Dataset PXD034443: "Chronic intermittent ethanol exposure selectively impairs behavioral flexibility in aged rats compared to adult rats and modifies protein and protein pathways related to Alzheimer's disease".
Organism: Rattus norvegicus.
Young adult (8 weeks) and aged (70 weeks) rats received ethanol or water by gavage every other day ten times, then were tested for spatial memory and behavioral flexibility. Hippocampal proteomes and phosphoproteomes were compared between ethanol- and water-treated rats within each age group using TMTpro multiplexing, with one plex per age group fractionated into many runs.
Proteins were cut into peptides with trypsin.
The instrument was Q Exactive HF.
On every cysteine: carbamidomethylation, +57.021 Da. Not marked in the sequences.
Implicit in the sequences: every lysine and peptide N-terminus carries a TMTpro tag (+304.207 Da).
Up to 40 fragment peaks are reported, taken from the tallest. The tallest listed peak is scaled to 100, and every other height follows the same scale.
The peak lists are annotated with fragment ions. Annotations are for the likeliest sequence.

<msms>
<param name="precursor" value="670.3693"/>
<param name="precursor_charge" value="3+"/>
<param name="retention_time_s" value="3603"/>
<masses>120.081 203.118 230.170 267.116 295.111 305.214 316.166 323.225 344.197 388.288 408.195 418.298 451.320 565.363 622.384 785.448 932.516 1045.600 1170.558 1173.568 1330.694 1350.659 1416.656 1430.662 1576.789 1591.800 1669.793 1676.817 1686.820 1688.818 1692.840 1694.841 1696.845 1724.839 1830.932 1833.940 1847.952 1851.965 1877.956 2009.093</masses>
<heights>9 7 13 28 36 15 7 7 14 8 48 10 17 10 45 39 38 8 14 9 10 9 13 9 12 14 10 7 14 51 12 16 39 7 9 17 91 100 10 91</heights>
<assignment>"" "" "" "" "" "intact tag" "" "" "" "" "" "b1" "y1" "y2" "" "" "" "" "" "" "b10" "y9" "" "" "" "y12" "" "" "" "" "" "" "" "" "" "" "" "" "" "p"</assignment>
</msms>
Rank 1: LAAVTYNGVDNNK, carrying a sodium ion in place of a proton (+21.982 Da) at an undetermined site
Confidence: very low
Other candidates: nothing close
Precursor neutral mass: 2008.086 Da